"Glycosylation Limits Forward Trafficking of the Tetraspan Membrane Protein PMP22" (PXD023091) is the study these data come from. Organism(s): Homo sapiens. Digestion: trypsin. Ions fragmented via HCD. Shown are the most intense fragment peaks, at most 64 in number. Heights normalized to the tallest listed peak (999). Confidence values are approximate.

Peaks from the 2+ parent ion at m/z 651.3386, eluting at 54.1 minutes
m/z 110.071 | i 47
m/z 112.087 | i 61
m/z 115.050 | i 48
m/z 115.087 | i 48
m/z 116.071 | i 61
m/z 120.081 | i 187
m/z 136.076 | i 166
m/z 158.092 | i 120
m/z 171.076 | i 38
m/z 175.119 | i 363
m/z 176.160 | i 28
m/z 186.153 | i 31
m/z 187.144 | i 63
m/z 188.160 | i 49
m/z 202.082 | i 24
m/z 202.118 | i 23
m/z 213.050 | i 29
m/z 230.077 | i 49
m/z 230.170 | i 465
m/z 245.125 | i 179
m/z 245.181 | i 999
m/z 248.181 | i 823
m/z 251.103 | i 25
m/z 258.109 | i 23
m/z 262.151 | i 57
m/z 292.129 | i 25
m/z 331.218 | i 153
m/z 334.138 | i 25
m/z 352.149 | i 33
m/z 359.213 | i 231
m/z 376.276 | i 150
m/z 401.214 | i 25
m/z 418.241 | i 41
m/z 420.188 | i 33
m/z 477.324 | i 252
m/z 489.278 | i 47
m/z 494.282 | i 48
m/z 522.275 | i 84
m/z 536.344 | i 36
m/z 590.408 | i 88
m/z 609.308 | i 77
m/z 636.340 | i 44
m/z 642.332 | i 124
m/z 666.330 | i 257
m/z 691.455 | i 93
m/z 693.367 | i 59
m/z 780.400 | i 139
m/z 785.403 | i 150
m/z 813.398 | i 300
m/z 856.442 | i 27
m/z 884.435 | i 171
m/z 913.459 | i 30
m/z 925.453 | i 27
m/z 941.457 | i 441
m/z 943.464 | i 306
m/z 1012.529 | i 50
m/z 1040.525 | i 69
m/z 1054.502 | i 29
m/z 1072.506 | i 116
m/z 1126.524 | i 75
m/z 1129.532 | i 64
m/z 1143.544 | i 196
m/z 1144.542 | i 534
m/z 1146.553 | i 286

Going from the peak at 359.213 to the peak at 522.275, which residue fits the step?
With a residue mass of 163.063, tyrosine (Y) matches the gap of 163.062.

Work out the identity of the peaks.
immonium R-NH3 112.09; immonium F 120.08; immonium Y 136.08; y(1)-NH3 158.09; y(1) 175.12; cleaved tag 230.17; y(2)-NH3 245.13; internal YS 251.10; y(2) 262.15; internal SGF 292.13; a(1) 331.22; b(1) 359.21; y(4)-NH3 401.21; y(4) 418.24; y(5) 489.28; a(2) 494.28; b(2) 522.28; b(3) 609.31; parent-H2O++ 642.33; b(4) 666.33; y(7) 693.37; y(8) 780.40; a(5) 785.40; b(5) 813.40; a(6) 856.44; b(6) 884.44; a(7) 913.46; y(9)-H2O 925.45; b(7) 941.46; y(9) 943.46; a(8) 1012.53; b(8) 1040.53

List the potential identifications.
- [+229.1629]-EYSGFAGVSR - very high, 99%